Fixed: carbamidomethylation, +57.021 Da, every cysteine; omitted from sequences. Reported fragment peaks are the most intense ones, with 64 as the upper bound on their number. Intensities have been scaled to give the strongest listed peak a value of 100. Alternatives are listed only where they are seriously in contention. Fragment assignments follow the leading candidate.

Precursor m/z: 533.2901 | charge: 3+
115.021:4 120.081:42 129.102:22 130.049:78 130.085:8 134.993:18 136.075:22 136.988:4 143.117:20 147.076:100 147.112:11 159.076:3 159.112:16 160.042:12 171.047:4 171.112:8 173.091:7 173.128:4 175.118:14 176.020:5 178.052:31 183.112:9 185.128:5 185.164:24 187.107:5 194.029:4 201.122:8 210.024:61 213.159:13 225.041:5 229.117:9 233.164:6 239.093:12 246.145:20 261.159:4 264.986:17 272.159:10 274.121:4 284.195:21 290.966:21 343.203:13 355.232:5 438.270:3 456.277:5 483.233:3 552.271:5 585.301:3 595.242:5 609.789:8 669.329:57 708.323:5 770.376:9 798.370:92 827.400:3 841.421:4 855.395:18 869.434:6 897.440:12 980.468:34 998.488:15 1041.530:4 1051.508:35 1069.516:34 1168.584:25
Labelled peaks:
y1-NH3	130.049
internal AV-CO	143.117
y1	147.076
a2	159.112
internal AV	171.112
internal TA	173.091
internal VT-CO	173.128
internal VT-H2O	183.112
internal LA	185.128
internal VL-CO	185.164
b2	187.107
internal VT	201.122
internal VL	213.159
y2-NH3	229.117
y2	246.145
internal VTA	272.159
internal AVL	284.195
b3	343.203
internal AVLA	355.232
internal RPND	483.233
b6	669.329
a7	770.376
b7	798.370
b8	897.440
b9-H2O	980.468
b9	998.488
a10	1041.530
b10-H2O	1051.508
b10	1069.516
b11	1168.584
Proposed peptides:
1. SVRPNDEVTAVLAVQ | 0.99
Molecular formula: C68H116N20O24; Precursor error: +0.8 ppm; Intensity explained: 63%; Backbone bonds with an ion: 10 of 14; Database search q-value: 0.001; Termini: one end was not made by the enzyme

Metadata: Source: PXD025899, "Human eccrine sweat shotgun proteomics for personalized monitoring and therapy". Sampled organism(s): Homo sapiens. Sample details: material: eccrine sweat; clinical group: healthy. Enzyme: trypsin. Tandem mass spectra were obtained on Q Exactive Plus. The software merged each recognised isotope cluster into one peak at charge 1.